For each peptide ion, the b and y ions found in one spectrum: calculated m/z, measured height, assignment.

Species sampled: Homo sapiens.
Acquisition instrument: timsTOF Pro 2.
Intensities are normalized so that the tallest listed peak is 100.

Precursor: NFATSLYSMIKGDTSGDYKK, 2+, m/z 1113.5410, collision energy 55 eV
picco 262.119: 52 "b2"
picco 333.156: 100 "b3"
picco 434.203: 51 "b4"
picco 521.235: 59 "b5"
picco 634.320: 89 "b6"
picco 797.383: 57 "b7"
picco 798.399: 56 "y7"
picco 1098.543: 66 "y10"
picco 1128.539: 61 "b10"
picco 1211.627: 75 "y11"
picco 1429.699: 41 "y13"
picco 1592.762: 65 "y14"

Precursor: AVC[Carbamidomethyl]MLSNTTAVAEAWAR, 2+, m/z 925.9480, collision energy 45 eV
picco 331.143: 41 "b3"
picco 462.184: 5 "b4"
picco 503.272: 40 "y4"
picco 575.268: 61 "b5"
picco 662.300: 51 "b6"
picco 703.352: 35 "y6"
picco 776.343: 40 "b7"
picco 802.421: 21 "y7"
picco 873.458: 43 "y8"
picco 877.391: 33 "b8"
picco 974.505: 20 "y9"
picco 978.438: 100 "b9"
picco 1049.475: 39 "b10"
picco 1075.553: 31 "y10"
picco 1148.544: 21 "b11"
picco 1189.596: 33 "y11"
picco 1219.581: 43 "b12"
picco 1276.628: 37 "y12"
picco 1389.712: 11 "y13"
picco 1520.753: 19 "y14"
picco 1680.783: 22 "y15"

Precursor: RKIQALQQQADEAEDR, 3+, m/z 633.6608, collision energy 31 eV
picco 483.796: 33 "b8++"
picco 531.228: 37 "y9++"
picco 597.383: 23 "b5"
picco 619.268: 55 "y5"
picco 640.857: 38 "b11++"
picco 651.800: 43 "y11++"
picco 710.467: 26 "b6"
picco 734.295: 100 "y6"
picco 805.332: 62 "y7"
picco 838.526: 28 "b7"
picco 871.937: 25 "y15++"
picco 933.391: 24 "y8"
picco 1061.449: 26 "y9"
picco 1189.508: 31 "y10"
picco 1302.592: 26 "y11"

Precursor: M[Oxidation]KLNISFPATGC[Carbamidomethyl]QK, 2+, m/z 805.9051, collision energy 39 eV
picco 503.265: 100 "b4"
picco 664.308: 35 "y6"
picco 761.361: 52 "y7"
picco 908.429: 59 "y8"
picco 995.461: 61 "y9"
picco 1108.546: 43 "y10"
picco 1222.589: 38 "y11"
picco 1336.639: 58 "b12"

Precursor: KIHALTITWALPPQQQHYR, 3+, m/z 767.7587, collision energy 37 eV
picco 475.241: 59 "y3"
picco 527.265: 100 "y8++"
picco 532.816: 63 "b9++"
picco 568.335: 92 "b10++"
picco 624.877: 43 "b11++"
picco 731.358: 52 "y5"
picco 777.498: 43 "b7"
picco 859.417: 32 "y6"
picco 878.546: 38 "b8"
picco 956.470: 29 "y7"
picco 1053.522: 29 "y8"
picco 1064.078: 47 "b18++"
picco 1166.607: 36 "y9"
picco 1237.644: 38 "y10"
picco 1248.746: 32 "b11"